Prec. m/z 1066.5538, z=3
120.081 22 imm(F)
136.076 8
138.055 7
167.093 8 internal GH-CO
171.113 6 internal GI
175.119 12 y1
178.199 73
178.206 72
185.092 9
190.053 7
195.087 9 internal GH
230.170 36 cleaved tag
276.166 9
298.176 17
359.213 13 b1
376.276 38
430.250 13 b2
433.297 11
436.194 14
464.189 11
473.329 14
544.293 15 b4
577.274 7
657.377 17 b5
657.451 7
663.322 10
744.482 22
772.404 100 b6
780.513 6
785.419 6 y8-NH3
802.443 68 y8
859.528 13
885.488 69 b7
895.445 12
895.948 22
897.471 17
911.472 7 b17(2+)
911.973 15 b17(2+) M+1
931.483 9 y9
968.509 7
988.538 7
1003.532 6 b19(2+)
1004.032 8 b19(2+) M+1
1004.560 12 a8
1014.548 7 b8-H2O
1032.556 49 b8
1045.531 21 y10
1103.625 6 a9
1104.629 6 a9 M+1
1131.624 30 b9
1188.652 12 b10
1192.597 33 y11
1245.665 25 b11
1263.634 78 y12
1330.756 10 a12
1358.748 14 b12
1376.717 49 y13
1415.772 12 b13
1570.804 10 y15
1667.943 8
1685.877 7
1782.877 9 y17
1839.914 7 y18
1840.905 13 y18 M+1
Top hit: (+229.16)-EAGGIDLFVGGIGPDGHIAFNEPGSSLVSR (prob. 0.99)
Modifications: a TMT 6/10/11-plex tag on the N-terminus | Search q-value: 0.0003 | Species: Mus musculus

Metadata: The sample was sourced from Mus musculus. Experimental condition: run type: fraction series; material: liver; genotype: Hlcs floxed; time: 24 h fasted; tmt mix: eGFP-injected control and iCre-injected Hlcs liver knockout; fraction: 3. The digest was prepared with trypsin. Fragmentation by HCD; spectra measured on Orbitrap Fusion Lumos.